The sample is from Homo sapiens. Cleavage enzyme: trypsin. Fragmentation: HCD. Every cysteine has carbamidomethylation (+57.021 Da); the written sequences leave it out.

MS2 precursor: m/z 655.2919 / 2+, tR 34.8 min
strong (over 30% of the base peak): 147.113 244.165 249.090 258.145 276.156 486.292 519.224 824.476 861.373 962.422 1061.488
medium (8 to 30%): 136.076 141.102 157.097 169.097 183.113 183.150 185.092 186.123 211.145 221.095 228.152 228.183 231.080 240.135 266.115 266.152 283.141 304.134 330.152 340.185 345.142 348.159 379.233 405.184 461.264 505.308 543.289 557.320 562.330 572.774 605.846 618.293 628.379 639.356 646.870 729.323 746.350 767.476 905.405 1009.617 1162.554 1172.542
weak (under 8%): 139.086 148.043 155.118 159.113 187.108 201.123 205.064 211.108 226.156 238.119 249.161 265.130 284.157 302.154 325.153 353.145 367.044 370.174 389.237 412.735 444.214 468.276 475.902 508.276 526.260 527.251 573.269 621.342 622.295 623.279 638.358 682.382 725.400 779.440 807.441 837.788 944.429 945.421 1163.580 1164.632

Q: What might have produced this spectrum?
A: M[Oxidation]TVTDQVN[Deamidated]CPK
Est. probability: 99%

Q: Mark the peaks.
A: {"y1": 147.113, "b2-CH4SO": 185.092, "a2": 221.095, "y2-H2O": 226.156, "b2-H2O": 231.080, "y2": 244.165, "b2": 249.090, "b3-H2O": 330.152, "internal-TDQ": 345.142, "b3": 348.159, "y4": 519.224, "y10-H2O^2": 572.774, "y5": 618.293, "y6-NH3": 729.323, "y6": 746.350, "y7": 861.373, "y8": 962.422, "y9": 1061.488}

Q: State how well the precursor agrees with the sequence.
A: The calculated m/z comes out at 655.2918, for an error of +0.2 ppm.